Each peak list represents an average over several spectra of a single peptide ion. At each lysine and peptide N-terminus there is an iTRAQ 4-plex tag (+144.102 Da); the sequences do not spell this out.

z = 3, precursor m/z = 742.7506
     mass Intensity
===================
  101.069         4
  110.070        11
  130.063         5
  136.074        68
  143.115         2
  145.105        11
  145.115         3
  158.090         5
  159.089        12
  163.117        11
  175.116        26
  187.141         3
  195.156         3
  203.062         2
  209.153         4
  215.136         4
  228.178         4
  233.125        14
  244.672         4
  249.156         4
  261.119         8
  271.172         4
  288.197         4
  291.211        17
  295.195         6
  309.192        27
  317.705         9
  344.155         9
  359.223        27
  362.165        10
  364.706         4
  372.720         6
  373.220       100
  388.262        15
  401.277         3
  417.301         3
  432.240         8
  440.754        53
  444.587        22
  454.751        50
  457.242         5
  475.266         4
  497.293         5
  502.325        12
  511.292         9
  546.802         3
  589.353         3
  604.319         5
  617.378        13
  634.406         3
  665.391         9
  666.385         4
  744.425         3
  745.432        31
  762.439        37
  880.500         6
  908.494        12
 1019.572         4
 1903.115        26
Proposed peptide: KAEQYLADSGIPYTIIR
Confidence: 99%
Mods: only the fixed ones | Molecular formula: C96[13C]6H164N24[15N]2O29 | Calculated mass: 2225.2300 Da | Matched intensity: 66% | Protein match: Uncharacterized protein At2g37660, chloroplastic (At2g37660, O80934) | Protein positions: 229-245 | Protein's organism: Arabidopsis thaliana | Order not shown by the fragments: A7-D8, S9-I11
Fragment ions:
101.07,Q immonium
136.07,Y immonium
145.11,cleaved tag
158.09,y1-NH3
175.12,y1
187.14,TI-CO internal
203.06,DS internal
209.15,b1^2+
215.14,TI internal
233.13,PY-CO internal
244.67,b2^2+
261.12,PY internal
271.17,y2-NH3
288.20,y2
309.19,b3^2+
344.16,PYT-H2O internal
362.17,PYT internal
364.71,b4-NH3^2+
372.72,y6-H2O^2+
373.22,b4^2+
401.28,y3
417.30,b1
454.75,b5^2+
502.33,y4
511.29,b6^2+
604.32,b8^2+
617.38,b3
665.39,y5
666.39,y5 isotope
744.43,y6-H2O
745.43,b4
762.44,y6
880.50,a5
908.49,b5
1019.57,y9

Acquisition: This sample is of Arabidopsis thaliana origin. The fragmentation method was HCD.